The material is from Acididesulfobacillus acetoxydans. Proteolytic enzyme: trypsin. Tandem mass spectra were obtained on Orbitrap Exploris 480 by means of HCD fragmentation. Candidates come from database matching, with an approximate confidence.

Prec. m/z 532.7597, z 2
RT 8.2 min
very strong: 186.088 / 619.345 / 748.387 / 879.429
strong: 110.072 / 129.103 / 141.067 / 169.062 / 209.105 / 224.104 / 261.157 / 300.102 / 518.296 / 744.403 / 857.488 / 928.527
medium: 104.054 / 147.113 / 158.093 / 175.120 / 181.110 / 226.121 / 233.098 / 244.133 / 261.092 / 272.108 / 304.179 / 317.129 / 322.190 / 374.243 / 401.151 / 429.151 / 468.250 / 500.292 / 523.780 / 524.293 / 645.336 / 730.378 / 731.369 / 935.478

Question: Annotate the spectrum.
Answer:
104.054: imm(M)
129.103: y1-H2O+
147.113: y1+
158.093: a2+
169.062: b2-NH3+
186.088: b2+
233.098: internal ME-CO
244.133: y2-NH3+
261.092: internal ME
261.157: y2+
300.102: b3-NH3+
317.129: b3+
374.243: y3+
429.151: b4-NH3+
518.296: y5+
619.345: y6+
730.378: y7-H2O+
748.387: y7+
879.429: y8+

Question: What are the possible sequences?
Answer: ANMETGSLNK
Probability: 99%
Runners-up: none

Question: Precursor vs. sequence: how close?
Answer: Theory gives m/z 532.7557; the error is then +7.5 ppm.